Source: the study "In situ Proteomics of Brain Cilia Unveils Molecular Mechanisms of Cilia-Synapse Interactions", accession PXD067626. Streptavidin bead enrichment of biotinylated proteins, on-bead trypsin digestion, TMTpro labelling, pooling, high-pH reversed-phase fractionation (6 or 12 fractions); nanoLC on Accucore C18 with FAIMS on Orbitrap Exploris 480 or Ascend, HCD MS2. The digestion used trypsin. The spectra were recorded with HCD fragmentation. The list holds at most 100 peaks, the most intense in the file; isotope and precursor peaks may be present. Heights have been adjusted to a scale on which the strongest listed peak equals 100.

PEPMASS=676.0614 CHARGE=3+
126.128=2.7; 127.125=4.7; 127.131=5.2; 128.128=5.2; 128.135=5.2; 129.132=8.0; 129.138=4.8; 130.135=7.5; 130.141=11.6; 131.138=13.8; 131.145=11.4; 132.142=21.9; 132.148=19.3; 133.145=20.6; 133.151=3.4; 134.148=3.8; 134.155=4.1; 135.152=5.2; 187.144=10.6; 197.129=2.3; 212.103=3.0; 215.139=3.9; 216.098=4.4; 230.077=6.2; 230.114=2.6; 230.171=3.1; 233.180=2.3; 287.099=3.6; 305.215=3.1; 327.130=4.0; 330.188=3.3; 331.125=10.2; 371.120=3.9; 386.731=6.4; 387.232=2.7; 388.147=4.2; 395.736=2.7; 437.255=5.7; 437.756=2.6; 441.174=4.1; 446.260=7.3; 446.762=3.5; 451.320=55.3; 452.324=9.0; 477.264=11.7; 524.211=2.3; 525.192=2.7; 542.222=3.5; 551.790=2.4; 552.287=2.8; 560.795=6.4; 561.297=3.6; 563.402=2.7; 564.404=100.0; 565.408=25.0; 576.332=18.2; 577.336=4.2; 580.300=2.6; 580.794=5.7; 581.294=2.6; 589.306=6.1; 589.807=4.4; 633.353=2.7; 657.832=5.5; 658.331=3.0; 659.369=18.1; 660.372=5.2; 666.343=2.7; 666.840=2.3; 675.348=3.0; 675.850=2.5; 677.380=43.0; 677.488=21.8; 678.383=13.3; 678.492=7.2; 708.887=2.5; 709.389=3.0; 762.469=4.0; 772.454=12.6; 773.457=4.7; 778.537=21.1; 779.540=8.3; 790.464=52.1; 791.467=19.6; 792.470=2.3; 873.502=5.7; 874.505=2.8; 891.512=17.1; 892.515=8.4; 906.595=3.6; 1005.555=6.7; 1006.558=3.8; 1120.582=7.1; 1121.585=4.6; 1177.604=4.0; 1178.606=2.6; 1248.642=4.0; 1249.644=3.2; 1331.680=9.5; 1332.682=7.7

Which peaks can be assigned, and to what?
{"451.320": "y1 +K(+304.21)", "564.404": "y2 +L", "778.537": "y4 +TI", "906.595": "y6 +GA", "477.264": "b2 +(+304.21)-GD", "576.332": "b3 +V", "790.464": "b5 +TI", "891.512": "b6 +T", "1005.555": "b7 +N", "1120.582": "b8 +D", "1177.604": "b9 +G", "1248.642": "b10 +A", "659.369": "b4-18", "772.454": "b5-18", "873.502": "b6-18", "1331.680": "b11-18", "762.469": "a5", "187.144": "int. TI-28", "197.129": "int. TI-18", "212.103": "int. GAT-18", "215.139": "int. TI", "216.098": "int. TN", "230.077": "int. ND", "230.114": "int. GAT", "287.099": "int. NDG", "331.125": "int. TND", "388.147": "int. TNDG", "305.215": "cleaved tag", "126.128": "tag reporter", "127.125": "tag reporter", "127.131": "tag reporter", "128.128": "tag reporter", "128.135": "tag reporter", "129.132": "tag reporter", "129.138": "tag reporter", "130.135": "tag reporter", "130.141": "tag reporter", "131.138": "tag reporter", "131.145": "tag reporter", "132.142": "tag reporter", "132.148": "tag reporter", "133.145": "tag reporter", "133.151": "tag reporter", "134.148": "tag reporter", "134.155": "tag reporter", "135.152": "tag reporter", "452.324": "y1 isotope", "565.408": "y2 isotope", "577.336": "b3 isotope", "660.372": "b4-18 isotope", "773.457": "b5-18 isotope", "779.540": "y4 isotope", "791.467": "b5 isotope", "792.470": "b5 2nd isotope", "874.505": "b6-18 isotope", "892.515": "b6 isotope", "1006.558": "b7 isotope", "1121.585": "b8 isotope", "1178.606": "b9 isotope", "1249.644": "b10 isotope", "1332.682": "b11-18 isotope"}

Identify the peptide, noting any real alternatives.
(+304.21)-GDVTITNDGATILK(+304.21)
Estimated probability: 99%

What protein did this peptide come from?
T-complex protein 1 subunit alpha (Tcp1, P11983), residues 50 to 63; the same sequence is also encoded elsewhere (other genes: 1).

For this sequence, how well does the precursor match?
Against the calculated m/z of 676.0607, the error is +1.0 ppm.